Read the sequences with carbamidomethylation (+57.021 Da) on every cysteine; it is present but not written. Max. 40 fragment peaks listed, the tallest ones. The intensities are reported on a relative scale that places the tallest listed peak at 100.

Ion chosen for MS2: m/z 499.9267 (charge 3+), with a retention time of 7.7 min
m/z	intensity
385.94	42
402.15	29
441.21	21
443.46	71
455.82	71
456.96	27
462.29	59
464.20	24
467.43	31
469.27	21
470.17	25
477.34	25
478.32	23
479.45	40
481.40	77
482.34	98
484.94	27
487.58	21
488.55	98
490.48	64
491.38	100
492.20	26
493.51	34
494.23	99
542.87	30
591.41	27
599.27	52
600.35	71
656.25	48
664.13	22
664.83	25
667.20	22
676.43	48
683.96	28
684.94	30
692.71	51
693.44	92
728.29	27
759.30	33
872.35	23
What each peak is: 385.94: y7++ | 441.21: b9-H2O++ or y8-H2O++ | 443.46: y12+++ | 462.29: y4 | 494.23: precursor-H2O+++ | 542.87: y10++ | 591.41: y11-H2O++ | 599.27: y5 or b6 | 600.35: y11++ | 656.25: y6 | 664.13: y12++ | 676.43: b13++ | 683.96: y13-H2O++ | 692.71: y13++ | 728.29: b7
Candidates:
1. LGKDGQENGHITTK (confidence 99%)
Elemental formula: C62H104N20O23; Cleavages seen: 8 of 13; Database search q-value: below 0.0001; Order not fixed by the main ion series: G5-E7, G9-H10, I11-T13

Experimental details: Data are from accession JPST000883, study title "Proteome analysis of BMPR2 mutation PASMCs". The sample under study is from Mus musculus. Recorded for this sample: material: pulmonary artery smooth muscle cells; genotype: BMPR2 mutant, PERK conditional knockout; treatment: hypoxia. Proteins were subjected to digestion with trypsin. Which instrument? Orbitrap Fusion ETD. Fragments were measured at unit resolution, so match them within 0.5 m/z.